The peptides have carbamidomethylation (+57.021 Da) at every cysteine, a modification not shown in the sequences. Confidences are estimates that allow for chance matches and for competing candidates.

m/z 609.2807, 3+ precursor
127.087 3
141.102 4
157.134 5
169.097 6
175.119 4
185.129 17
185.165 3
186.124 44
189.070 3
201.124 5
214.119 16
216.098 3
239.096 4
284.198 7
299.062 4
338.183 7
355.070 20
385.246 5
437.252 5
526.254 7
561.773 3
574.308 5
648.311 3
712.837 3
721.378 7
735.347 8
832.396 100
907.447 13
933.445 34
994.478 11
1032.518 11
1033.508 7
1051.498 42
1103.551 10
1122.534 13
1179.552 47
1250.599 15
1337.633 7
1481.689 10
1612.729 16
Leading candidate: NVMGSSAGAGSGEFHVYR
Estimated confidence: 0.99
Modifications: none
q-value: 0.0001
Observed mass: 1824.820 Da
Order taken from the database: N1-V2, G12-E13
Annotated peaks: y1 at 175.119 | y2 at 338.183 | y3 at 437.252 | y4 at 574.308 | y5 at 721.378 | y7 at 907.447 | y8 at 994.478 | y9 at 1051.498 | y9^2 at 526.254 | y10 at 1122.534 | y10^2 at 561.773 | y11 at 1179.552 | y12 at 1250.599 | y13 at 1337.633 | y14^2 at 712.837 | y15 at 1481.689 | y16 at 1612.729 | b2 at 214.119 | a2 at 186.124 | internal MG at 189.070 | internal SAG at 216.098

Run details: Organisms in this study: Spodoptera frugiperda and Trichoplusia ni. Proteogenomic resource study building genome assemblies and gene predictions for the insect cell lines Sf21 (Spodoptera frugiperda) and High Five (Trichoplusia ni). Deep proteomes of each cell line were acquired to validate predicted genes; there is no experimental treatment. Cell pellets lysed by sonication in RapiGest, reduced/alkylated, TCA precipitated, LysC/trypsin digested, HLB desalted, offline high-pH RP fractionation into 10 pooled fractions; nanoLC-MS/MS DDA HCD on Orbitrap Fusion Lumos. Recorded for this sample: strain: High Five; material: cells; extract: tryptic peptides, high pH reversed-phase prefractionated; method: MaxQuant Andromeda peak list, HCD FTMS. Proteins were digested with trypsin. These are deconvoluted peaks, so an ion of higher charge, the precursor included, can appear at its 1+ m/z.